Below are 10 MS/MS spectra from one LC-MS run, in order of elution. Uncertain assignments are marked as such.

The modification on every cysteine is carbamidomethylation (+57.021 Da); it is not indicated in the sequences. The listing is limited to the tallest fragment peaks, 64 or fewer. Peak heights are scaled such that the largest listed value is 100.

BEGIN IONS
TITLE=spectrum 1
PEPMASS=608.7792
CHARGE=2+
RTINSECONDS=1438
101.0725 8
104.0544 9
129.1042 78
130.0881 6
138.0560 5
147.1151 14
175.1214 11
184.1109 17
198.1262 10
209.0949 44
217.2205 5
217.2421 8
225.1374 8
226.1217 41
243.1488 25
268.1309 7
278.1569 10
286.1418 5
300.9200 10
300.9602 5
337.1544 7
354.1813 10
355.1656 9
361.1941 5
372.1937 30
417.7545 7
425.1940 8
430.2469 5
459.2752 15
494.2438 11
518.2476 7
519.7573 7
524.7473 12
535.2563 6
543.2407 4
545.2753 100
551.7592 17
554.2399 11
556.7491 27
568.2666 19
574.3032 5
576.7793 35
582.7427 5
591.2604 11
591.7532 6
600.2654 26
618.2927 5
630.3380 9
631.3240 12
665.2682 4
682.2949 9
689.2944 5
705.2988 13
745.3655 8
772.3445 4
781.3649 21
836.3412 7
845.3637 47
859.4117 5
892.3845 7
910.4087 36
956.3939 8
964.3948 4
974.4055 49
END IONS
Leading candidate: NKEYQEM(+15.99)MK
Match probability: 95%
Alternatives: NKEYQEMM(+15.99)K (prob. 5%)
Mods: oxidation on M7; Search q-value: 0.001; Taxon: Carnobacterium maltaromaticum; Precursor neutral mass: 1215.544 Da; Termini: one end was not made by the enzyme
Assignments under the best match:
  129.10 y1-H2O+
  974.41 y7+
  845.36 y6+
  226.12 b2-NH3+
  910.41 y7-CH4SO+
  576.78 prec-CH4SO++
  372.19 b3+
  600.27 prec-NH3++
  243.15 b2+
  781.36 y6-CH4SO+
  551.76 y8++
  147.12 y1+
  554.24 y4+
  278.16 y2+
  354.18 b3-H2O+
  104.05 immonium M
  682.29 y5+
  355.17 b3-NH3+
  101.07 immonium Q
  425.19 y3+
  225.14 b2-H2O+
  956.39 y7-H2O+
  519.76 y8-CH4SO++
  268.13 b4++
  130.09 y1-NH3+
  535.26 b4+
  361.19 y3-CH4SO+
  543.24 y8-NH3++
  665.27 y5-NH3+

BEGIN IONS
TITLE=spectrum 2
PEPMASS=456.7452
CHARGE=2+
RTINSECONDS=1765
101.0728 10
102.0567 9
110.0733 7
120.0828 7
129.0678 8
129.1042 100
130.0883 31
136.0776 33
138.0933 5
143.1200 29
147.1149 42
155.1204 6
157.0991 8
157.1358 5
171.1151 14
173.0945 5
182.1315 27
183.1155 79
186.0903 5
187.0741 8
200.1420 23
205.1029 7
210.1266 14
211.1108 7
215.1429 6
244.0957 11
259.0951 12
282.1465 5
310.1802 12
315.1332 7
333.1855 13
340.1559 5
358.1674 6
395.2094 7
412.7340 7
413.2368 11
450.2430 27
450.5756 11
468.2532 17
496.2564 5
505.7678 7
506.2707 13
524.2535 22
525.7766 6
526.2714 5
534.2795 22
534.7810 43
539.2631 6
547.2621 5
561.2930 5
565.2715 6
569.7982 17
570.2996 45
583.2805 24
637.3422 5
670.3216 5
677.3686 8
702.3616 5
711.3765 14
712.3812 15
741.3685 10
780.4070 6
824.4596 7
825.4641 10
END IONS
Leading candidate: AVATFM(+15.99)QK as its M+1 isotope
Match probability: 30%
Alternatives: something unlisted (prob. 70%)
Precursor neutral mass: 911.476 Da (M+1 peak)
Assignments:
  147.11 y1+
  130.09 y1-NH3+
  143.12 a2+
  171.12 b2+
  741.37 y6+
  120.08 immonium F
  670.32 y5+

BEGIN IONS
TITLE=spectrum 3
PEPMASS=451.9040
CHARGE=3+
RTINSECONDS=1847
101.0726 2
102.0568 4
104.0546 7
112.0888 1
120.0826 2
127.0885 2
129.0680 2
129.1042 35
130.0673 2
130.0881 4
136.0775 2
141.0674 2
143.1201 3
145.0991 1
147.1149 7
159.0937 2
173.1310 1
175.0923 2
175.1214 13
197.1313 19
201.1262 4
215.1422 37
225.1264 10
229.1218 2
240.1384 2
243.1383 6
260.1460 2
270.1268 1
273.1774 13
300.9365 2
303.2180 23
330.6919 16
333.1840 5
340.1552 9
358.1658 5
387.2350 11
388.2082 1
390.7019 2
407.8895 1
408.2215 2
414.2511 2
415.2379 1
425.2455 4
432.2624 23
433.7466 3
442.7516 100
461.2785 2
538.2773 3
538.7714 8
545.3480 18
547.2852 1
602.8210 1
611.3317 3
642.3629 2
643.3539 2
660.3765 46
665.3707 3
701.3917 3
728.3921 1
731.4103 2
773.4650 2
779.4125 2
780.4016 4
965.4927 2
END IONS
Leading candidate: MKQWNGFKGEK as its M+1 isotope
Match probability: 90%
Alternatives: none
Mods: none; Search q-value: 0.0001; Taxon: Carnobacterium maltaromaticum; Precursor neutral mass: 1352.690 Da (M+1 peak)
Assignments:
  129.10 y1-H2O+
  538.77 y9-NH3++
  104.05 immonium M
  147.11 y1+
  333.18 y6++
  102.06 immonium E
  130.09 y1-NH3+
  611.33 y10++
  665.37 y6+
  538.28 y9-H2O++
  120.08 immonium F
  130.07 y2-NH3++
  101.07 immonium Q
  461.28 y4+
  260.15 b2+
  779.41 y7+
  159.09 immonium W
  965.49 y8+
  408.22 y10+++ M+1
  388.21 b3+
  547.29 y9++
  407.89 y10+++
  602.82 y10-NH3++

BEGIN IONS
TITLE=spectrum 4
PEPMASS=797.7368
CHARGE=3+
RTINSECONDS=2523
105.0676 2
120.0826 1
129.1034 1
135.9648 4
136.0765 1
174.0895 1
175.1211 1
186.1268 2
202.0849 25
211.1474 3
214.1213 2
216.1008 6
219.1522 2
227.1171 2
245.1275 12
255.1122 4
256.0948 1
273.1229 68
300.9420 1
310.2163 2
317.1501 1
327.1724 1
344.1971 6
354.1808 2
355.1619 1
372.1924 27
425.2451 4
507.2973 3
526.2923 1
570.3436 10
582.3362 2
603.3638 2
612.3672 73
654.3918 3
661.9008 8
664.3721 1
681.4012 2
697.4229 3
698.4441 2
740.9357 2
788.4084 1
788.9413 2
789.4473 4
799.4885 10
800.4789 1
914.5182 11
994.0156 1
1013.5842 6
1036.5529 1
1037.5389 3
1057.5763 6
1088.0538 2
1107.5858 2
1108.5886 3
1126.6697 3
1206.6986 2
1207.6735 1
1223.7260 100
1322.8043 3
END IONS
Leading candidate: SQTSSSTLSAM(+15.99)HVPENLATSAVR as its M+1 isotope
Match probability: 55%
Alternatives: something unlisted (prob. 45%)
Precursor neutral mass: 2390.189 Da (M+1 peak)
Assignments:
  1057.58 y10+
  216.10 b2+
  1037.54 y20++
  1088.05 y21++
  175.12 y1+
  994.02 y19++
  317.15 b3+

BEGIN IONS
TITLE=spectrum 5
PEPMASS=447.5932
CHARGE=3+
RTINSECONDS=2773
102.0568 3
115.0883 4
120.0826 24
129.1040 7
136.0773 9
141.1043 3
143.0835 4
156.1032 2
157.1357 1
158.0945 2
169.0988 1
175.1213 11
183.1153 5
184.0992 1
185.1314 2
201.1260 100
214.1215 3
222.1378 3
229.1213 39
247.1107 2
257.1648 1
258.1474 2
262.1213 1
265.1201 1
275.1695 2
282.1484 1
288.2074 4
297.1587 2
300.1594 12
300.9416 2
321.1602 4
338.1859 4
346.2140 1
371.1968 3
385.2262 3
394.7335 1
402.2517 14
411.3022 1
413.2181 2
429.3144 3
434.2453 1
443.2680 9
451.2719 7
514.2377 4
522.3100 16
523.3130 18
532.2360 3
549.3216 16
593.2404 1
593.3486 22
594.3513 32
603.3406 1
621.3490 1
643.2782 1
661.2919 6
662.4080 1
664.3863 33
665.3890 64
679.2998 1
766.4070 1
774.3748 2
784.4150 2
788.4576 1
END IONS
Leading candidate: KFLMTYLPAQK as its M+1 isotope
Match probability: 80%
Alternatives: something unlisted (prob. 20%)
Precursor neutral mass: 1339.758 Da (M+1 peak)
Assignments:
  120.08 immonium F
  136.08 immonium Y
  443.27 y4+
  129.10 y1-H2O+
  222.14 y4++
  275.17 y2+
  784.42 b6+
  258.15 y2-NH3+
  603.34 b5-H2O+
  621.35 b5+
  257.16 y2-H2O+
  346.21 y3+
  766.41 b6-H2O+

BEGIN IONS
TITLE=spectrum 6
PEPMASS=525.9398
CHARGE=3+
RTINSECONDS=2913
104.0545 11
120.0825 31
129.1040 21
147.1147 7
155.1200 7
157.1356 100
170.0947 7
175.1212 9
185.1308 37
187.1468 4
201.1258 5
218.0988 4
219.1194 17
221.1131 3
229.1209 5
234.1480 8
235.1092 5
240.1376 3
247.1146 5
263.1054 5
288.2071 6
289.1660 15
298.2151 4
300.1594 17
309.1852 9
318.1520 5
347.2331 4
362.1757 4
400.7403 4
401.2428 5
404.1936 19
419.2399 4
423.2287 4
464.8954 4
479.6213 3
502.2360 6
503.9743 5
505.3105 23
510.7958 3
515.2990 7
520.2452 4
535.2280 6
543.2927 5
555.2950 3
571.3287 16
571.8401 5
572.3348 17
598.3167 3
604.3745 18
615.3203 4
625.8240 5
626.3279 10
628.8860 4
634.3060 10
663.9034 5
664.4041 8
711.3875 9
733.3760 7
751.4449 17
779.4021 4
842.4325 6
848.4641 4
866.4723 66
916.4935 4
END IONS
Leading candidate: GRSELPAMVEQAMR as its M+1 isotope
Match probability: 65%
Alternatives: something unlisted (prob. 35%)
Precursor neutral mass: 1574.798 Da (M+1 peak)
Assignments:
  104.05 immonium M
  634.31 y5+
  711.39 b7+
  175.12 y1+
  515.30 a5+
  733.38 y6+
  842.43 b8+
  543.29 b5+

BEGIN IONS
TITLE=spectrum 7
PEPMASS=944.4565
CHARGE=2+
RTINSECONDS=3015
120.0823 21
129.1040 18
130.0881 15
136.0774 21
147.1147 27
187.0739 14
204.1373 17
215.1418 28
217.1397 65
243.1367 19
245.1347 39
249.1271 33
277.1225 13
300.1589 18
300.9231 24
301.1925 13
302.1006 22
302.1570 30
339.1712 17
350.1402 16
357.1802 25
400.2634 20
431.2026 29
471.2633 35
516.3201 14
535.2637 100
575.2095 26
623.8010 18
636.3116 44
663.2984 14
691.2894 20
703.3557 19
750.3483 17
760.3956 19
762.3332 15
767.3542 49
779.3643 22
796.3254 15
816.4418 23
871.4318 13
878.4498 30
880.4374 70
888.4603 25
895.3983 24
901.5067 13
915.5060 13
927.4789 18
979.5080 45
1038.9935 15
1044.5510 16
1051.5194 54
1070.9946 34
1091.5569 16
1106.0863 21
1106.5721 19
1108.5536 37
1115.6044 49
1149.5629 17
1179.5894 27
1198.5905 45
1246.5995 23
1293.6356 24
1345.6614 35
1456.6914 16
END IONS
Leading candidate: MLGEYNAEVIMTPM(+15.99)GSK as its M+1 isotope
Match probability: 98%
Alternatives: none
Mods: oxidation on M14; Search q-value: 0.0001; Taxon: Carnobacterium maltaromaticum; Precursor neutral mass: 1886.898 Da (M+1 peak)
Assignments:
  535.26 y5+
  880.44 y8+
  217.14 a2+
  767.35 y7+
  979.51 y9+
  636.31 y6+
  245.13 b2+
  1108.55 y10+
  471.26 y5-CH4SO+
  302.16 b3+
  431.20 b4+
  1179.59 y11+
  147.11 y1+
  1293.64 y12+
  816.44 y8-CH4SO+
  136.08 immonium Y
  691.29 b6-NH3+
  703.36 y7-CH4SO+
  300.16 int(LGE)
  129.10 y1-H2O+
  1456.69 y13+
  1044.55 y10-CH4SO+
  350.14 int(GEY)
  130.09 y1-NH3+
  915.51 y9-CH4SO+

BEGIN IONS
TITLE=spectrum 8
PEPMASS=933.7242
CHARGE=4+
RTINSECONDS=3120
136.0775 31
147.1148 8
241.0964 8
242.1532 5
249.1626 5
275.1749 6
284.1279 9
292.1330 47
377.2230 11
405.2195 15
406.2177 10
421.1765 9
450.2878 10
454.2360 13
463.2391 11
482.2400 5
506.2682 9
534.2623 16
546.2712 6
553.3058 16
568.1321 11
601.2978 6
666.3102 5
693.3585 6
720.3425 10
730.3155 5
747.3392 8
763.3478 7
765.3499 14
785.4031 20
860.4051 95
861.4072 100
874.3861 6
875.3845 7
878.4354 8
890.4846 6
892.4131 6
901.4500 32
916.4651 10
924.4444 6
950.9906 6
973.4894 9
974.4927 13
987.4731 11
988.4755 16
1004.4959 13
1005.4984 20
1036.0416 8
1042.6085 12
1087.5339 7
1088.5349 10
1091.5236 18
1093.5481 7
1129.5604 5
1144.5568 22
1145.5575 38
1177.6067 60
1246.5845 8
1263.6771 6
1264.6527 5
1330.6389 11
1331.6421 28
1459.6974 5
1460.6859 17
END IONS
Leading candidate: QAYSDTVLQNGSIPADGLVPEGLAKDPENGEDFRK as its M+1 isotope
Match probability: 85%
Alternatives: QAYSDTVLQN(+0.98)GSIPADGLVPEGLAKDPENGEDFRK (prob. 5%)
Mods: none; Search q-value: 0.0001; Taxon: Carnobacterium maltaromaticum; Precursor neutral mass: 3730.868 Da (M+1 peak)
Assignments under the best match:
  861.41 b8-NH3+
  1177.61 y22++
  901.45 y16++
  136.08 immonium Y
  785.40 y22+++
  1091.52 y9+
  988.48 b9-H2O+
  553.31 int(PADGLV)
  765.35 b7+
  454.24 int(PADGL)
  450.29 y3+
  284.13 int(PAD)
  1036.04 y19++
  1246.58 b12-H2O+
  747.34 b7-H2O+
  878.44 b8+
  147.11 y1+
  1093.55 y20++
  546.27 y9++
  601.30 y16+++
  950.99 y17++
  242.15 int(LQ)

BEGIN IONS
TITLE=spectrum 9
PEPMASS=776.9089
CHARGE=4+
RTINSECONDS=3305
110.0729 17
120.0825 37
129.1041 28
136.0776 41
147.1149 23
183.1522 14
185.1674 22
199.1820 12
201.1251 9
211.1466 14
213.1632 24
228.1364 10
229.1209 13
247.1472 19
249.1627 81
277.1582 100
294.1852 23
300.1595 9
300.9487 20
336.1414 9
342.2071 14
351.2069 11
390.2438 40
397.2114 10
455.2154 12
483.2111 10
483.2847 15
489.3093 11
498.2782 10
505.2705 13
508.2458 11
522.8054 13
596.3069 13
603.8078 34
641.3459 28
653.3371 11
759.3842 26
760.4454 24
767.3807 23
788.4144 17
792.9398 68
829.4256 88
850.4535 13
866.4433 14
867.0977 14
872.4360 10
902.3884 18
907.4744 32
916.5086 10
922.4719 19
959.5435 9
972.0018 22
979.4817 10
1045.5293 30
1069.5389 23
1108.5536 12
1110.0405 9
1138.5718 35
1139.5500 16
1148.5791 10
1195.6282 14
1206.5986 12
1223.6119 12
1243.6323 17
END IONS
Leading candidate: IYLVEPLGEFENDPNLTDKKFPGNPTR as its M+1 isotope
Match probability: 99%
Alternatives: none
Mods: none; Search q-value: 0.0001; Taxon: Carnobacterium maltaromaticum; Precursor neutral mass: 3103.606 Da (M+1 peak)
Assignments:
  277.16 b2+
  829.43 y22+++
  249.16 a2+
  792.94 y14++
  136.08 immonium Y
  390.24 b3+
  120.08 immonium F
  1138.57 y20++
  907.47 y16++
  1045.53 y18++
  641.35 y6+
  759.38 y20+++
  213.16 int(LV)
  185.17 int(LV-CO)
  972.00 y17++
  788.41 y7+
  1243.63 y22++
  211.15 int(PL)
  342.21 int(LVE)
  183.15 int(PL-CO)
  229.12 int(VE)
  522.81 y9++
  850.45 y15++
  505.27 int(YLVE)
  1223.61 b21-NH3++
  489.31 b4+
  397.21 int(EPLG)
  228.14 int(NL)
  916.51 y8+
  872.44 y23+++
  201.13 int(VE-CO)
  1110.04 y19++
  300.16 int(LGE)

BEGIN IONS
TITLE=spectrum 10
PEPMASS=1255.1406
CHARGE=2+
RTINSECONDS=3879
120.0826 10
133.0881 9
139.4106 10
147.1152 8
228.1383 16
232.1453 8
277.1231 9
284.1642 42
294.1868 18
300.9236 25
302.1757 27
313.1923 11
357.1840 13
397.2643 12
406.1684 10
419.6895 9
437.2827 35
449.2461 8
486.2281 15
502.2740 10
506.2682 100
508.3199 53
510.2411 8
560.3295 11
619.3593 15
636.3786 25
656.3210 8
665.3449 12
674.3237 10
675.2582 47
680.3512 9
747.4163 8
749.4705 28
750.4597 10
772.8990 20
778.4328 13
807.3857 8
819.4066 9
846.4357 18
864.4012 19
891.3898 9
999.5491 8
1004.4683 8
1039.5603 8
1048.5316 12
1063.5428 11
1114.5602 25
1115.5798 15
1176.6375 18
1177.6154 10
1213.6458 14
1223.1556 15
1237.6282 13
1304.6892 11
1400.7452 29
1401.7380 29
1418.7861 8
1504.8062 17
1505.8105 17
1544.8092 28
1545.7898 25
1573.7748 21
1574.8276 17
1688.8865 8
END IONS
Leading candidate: VQEEFEELSLQLM(+15.99)QDIYHLK as its M+1 isotope
Match probability: 90%
Alternatives: none
Mods: oxidation on M13; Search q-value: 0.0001; Taxon: Carnobacterium maltaromaticum; Precursor neutral mass: 2508.267 Da (M+1 peak)
Assignments:
  1401.74 y11-NH3+ M+1
  1400.75 y11-NH3+
  1176.64 y9+
  1505.81 y12+ M+1
  1504.81 y12+
  228.14 b2+
  486.23 b4+
  357.18 b3+
  397.26 y3+
  1304.69 y10+
  560.33 y4+
  1063.54 y8+
  120.08 immonium F
  891.39 b7+
  1004.47 b8+
  147.12 y1+
  999.55 y8-CH4SO+

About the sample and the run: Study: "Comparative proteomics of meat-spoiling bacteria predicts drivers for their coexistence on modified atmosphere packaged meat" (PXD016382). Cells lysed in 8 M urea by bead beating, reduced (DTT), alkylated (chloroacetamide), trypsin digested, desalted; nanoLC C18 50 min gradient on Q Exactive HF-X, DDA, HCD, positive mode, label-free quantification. Recorded for this sample: material: bacterial cells; medium: meat simulation medium; time: exponential growth phase. Digestion was done with trypsin. Acquisition: HCD on Q Exactive HF-X.